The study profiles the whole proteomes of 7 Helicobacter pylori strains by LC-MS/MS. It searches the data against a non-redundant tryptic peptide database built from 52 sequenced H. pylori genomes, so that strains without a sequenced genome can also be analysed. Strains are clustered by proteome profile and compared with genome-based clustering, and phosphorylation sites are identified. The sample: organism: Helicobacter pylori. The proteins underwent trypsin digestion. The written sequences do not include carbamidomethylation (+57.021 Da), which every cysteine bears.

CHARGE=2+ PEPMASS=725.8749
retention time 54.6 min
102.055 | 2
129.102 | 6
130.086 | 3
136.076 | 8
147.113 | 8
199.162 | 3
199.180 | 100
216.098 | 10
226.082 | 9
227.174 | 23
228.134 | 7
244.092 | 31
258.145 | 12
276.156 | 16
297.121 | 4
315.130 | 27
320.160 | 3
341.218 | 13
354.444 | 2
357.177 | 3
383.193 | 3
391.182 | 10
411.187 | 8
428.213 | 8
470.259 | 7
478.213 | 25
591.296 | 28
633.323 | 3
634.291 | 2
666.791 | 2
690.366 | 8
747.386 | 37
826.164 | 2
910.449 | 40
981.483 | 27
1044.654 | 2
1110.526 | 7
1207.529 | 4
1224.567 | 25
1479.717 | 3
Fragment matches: y1 (147.113), y2 (276.156), y3 (391.182), y4 (478.213), y5 (591.296), y6 (690.366), y7 (747.386), y8 (910.449), y9 (981.483), y10 (1110.526), y11 (1224.567), b2 (227.174), b3 (341.218), b4 (470.259), y1-H2O (129.102), y1-NH3 (130.086), y2-H2O (258.145), a2 (199.180), int(NE-CO) (216.098), int(NE-H2O) (226.082), int(IN) (228.134), int(NE) (244.092), int(NEA-H2O) (297.121), int(NEA) (315.130), int(YGV) (320.160), int(INE) (357.177), int(INEA) (428.213), immonium E (102.055), immonium Y (136.076)
Likeliest peptide: LINEAYGVLSDEK
Conf.: almost certain
Matched intensity: 94%
Organism: Helicobacter pylori
Order not shown by the fragments: none